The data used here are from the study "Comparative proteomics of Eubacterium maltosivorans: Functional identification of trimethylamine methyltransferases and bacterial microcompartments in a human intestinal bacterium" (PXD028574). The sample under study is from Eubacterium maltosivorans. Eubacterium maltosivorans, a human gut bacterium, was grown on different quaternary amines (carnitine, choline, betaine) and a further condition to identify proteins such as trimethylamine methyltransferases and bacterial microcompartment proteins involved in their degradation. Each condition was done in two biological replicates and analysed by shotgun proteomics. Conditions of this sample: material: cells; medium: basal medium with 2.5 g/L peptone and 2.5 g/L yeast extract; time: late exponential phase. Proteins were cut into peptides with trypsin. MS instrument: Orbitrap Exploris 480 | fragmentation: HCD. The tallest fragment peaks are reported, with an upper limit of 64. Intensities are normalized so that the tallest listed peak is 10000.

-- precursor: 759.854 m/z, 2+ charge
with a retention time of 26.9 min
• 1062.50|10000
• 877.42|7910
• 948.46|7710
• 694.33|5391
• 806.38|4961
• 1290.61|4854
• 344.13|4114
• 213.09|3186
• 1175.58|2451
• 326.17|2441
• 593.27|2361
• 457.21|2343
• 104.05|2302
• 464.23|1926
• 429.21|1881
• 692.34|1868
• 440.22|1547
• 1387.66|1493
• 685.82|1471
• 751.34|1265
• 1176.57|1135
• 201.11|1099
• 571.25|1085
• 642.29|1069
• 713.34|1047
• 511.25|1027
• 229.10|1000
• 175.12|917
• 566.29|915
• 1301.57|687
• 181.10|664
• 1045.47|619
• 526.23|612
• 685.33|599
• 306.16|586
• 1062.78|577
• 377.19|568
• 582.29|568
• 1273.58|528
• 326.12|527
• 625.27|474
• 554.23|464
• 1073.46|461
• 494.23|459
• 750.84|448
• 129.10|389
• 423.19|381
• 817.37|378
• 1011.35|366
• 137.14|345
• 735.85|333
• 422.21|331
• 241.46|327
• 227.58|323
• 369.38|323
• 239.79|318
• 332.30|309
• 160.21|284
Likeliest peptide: MPDLNAANVESAMR (prob. 0.99)
Modifications: none; Elemental formula: C61H103N19O22S2; Calculated monoisotopic mass: 1517.6966 Da; Intensity explained: 88%; Protein: Large ribosomal subunit protein uL11 (rplK, A0A4P9CCG9); Protein positions: 113-126; Protein's organism: Eubacterium maltosivorans; Observed mass: 1517.693 Da
Fragment annotation: 104.05: immonium M | 175.12: y1 | 201.11: a2 | 213.09: int. PD | 229.10: b2 | 306.16: y2 | 326.17: int. PDL | 344.13: b3 | 377.19: y3 | 429.21: a4 | 440.22: int. PDLN | 457.21: b4 | 464.23: y4 | 511.25: int. PDLNA | 554.23: b5-NH3 | 571.25: b5 | 582.29: int. PDLNAA | 593.27: y5 | 625.27: b6-NH3 | 642.29: b6 | 685.33: y13-H2O++ | 685.82: y13-NH3++ | 692.34: y6 | 694.33: y13++ | 750.84: p-H2O++ | 751.34: p-NH3++ | 806.38: y7 | 877.42: y8 | 948.46: y9 | 1045.47: y10-NH3 | 1062.50: y10 | 1175.58: y11 | 1273.58: y12-NH3 | 1290.61: y12 | 1387.66: y13